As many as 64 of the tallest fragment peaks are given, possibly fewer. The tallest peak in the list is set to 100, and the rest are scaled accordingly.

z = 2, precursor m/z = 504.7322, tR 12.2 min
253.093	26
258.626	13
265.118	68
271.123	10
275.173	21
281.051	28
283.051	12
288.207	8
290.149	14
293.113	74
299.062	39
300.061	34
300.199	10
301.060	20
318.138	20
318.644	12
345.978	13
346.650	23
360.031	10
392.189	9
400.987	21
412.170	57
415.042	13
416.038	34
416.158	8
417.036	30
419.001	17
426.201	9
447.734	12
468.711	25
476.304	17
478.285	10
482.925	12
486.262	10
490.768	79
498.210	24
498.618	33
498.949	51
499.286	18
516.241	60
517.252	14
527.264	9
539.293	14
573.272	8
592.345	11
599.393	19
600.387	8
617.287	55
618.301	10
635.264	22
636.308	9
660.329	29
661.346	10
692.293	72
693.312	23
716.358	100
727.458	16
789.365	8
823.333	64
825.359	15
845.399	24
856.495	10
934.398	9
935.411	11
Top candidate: YEVTPEDR, 90%
Chemical formula: C43H65N11O17
Precursor error: -6.1 ppm
Explained intensity: 26%
Cleavages seen: 5 of 7
Protein match: Non-ribosomal peptide synthase MxcG (MXAN_3643, Q1D693)
Position in protein: 634-641
Species: Myxococcus xanthus
Stretches of unproven order: P5-E6, D7-R8
Matched peaks: {"290.15": "y2 +DR", "516.24": "y4 +PE", "258.63": "y4²⁺", "617.29": "y5 +T", "716.36": "y6 +V", "845.40": "y7 +E", "293.11": "b2 +YE", "265.12": "a2"}

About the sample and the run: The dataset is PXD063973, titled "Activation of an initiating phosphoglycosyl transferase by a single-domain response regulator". Organism of origin: Myxococcus xanthus DK 1622. Sample details: strain: DK1622 background; material: cells. Digestion: trypsin. Measured on Orbitrap Exploris 480 (HCD).